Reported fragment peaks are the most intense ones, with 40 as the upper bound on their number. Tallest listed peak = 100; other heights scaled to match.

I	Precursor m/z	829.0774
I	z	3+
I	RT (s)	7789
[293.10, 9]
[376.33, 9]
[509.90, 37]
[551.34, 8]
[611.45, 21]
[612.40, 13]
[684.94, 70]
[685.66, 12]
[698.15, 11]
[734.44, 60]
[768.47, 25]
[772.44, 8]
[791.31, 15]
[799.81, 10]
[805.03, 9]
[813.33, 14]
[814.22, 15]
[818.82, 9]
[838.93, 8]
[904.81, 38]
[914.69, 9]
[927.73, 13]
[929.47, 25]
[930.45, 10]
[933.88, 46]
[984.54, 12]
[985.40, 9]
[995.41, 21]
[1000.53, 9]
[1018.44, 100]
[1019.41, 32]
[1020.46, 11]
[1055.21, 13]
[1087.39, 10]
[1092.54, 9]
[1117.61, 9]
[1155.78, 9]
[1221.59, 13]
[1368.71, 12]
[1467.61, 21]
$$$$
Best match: [+229.1629]-FC[+125.0477]PAGVYEFVPLEQGDGFR 0.90
Formula: C113[13C]4H166N25[15N]O32S
Calculated monoisotopic mass: 2484.1987 Da
Error: +4.7 ppm
Cleavages seen: 7 of 18
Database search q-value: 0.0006
Protein: Electron transfer flavoprotein-ubiquinone oxidoreductase, mitochondrial (Etfdh, Q921G7)
Protein positions: 559-577
Organism: Mus musculus
Order not fixed by the main ion series: C2-V6, P11-Q14, G15-R19
Peak assignments:
551.34,y5
1018.44,y9
509.90,y9^2+
1117.61,y10
1055.21,y18^2+
929.47,b6
1092.54,b7
1221.59,b8
611.45,b8^2+
1368.71,b9
684.94,b9^2+
1467.61,b10
734.44,b10^2+
791.31,y7-NH3
930.45,b6 isotope
1019.41,y9 isotope

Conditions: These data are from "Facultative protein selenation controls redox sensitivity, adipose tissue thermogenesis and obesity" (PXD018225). The sample was sourced from Mus musculus. Cleaved with trypsin. Mass spectrometer LTQ Orbitrap Velos, fragmentation CID. MS2 resolution: low (0.5 m/z tolerance).